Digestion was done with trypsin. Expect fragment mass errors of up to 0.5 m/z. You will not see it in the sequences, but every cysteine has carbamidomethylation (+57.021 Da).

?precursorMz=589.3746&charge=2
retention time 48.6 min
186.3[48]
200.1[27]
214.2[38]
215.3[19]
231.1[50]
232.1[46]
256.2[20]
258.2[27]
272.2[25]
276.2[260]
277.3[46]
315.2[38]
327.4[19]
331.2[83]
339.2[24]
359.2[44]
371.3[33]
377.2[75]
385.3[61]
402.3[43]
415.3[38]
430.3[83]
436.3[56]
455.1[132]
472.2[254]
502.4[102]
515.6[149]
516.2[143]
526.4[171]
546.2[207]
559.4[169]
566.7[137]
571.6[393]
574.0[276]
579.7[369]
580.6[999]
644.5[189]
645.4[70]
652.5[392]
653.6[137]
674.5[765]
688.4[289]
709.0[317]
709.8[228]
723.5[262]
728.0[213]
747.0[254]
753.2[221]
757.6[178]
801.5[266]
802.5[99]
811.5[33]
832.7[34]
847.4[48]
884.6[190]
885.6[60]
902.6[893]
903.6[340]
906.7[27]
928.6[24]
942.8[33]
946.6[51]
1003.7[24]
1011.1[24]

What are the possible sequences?
LKVKGPPSVPR (85%); alternatively another sequence or form (15%)

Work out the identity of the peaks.
precursor-H2O++ = 580.6, y6 = 652.5, b5 = 526.4, y6 iso1 = 653.6, b10++ = 502.4, a2 = 214.2, y3 = 371.3, b9 = 906.7, y2 = 272.2, b10 = 1003.7